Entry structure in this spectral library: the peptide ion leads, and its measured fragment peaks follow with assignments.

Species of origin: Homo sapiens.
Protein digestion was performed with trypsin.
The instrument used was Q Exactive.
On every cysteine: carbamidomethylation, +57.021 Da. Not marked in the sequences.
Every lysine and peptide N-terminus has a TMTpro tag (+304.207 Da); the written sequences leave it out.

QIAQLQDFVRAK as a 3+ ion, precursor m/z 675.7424
Mz 433.273 h 22 annotation b1
Mz 451.320 h 16 annotation y1
Mz 459.370 h 13
Mz 462.801 h 16 annotation y5++
Mz 522.357 h 11 annotation y2
Mz 546.357 h 14 annotation b2
Mz 547.405 h 5
Mz 563.361 h 6
Mz 617.394 h 10 annotation b3
Mz 658.437 h 37
Mz 661.430 h 10 annotation y3-NH3
Mz 745.453 h 15 annotation b4
Mz 764.460 h 5
Mz 769.477 h 6
Mz 796.970 h 7 annotation y11++
Mz 858.538 h 9 annotation b5
Mz 924.594 h 12 annotation y5
Mz 927.041 h 7
Mz 933.041 h 83
Mz 935.048 h 100
Mz 1039.620 h 7 annotation y6
Mz 1101.622 h 28 annotation b7
Mz 1167.682 h 10 annotation y7
Mz 1479.857 h 18 annotation y10
Mz 1703.934 h 51
Mz 1710.957 h 31
Mz 1714.967 h 35
Reliability: very strong